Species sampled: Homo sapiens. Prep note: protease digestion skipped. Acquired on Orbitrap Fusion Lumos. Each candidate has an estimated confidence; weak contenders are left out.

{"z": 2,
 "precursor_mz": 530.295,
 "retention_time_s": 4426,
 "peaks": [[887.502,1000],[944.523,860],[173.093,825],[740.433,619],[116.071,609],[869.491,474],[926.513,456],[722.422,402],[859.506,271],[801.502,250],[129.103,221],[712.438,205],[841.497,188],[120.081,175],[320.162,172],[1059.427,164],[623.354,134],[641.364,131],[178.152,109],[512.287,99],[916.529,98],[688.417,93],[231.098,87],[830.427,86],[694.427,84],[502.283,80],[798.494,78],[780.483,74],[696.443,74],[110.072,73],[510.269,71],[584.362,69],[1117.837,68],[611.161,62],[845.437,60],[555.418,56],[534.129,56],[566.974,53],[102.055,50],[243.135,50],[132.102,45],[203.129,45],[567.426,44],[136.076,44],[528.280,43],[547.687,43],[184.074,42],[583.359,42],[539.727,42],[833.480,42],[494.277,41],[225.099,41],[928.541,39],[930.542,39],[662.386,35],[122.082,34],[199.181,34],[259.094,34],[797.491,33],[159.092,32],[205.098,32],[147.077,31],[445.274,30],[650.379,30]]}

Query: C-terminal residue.
P (proline).

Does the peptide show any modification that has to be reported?
None to report.

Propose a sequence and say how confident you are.
EELRLVFGP
ID confidence: 99%
Lower-ranked matches: none in contention

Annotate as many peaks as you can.
a1 = 102.055, y1 = 116.071, imm. F = 120.081, y2 = 173.093, int. FG = 205.098, a2 = 231.098, int. EL = 243.135, b2 = 259.094, y3 = 320.162, b4-18 = 510.269, b4 = 528.280, b5-18 = 623.354, b5 = 641.364, y6 = 688.417, a6 = 712.438, b6-18 = 722.422, b6 = 740.433, y7 = 801.502, a7 = 859.506, b7-18 = 869.491, b7 = 887.502, a8 = 916.529, b8-18 = 926.513, y8 = 930.542, b8 = 944.523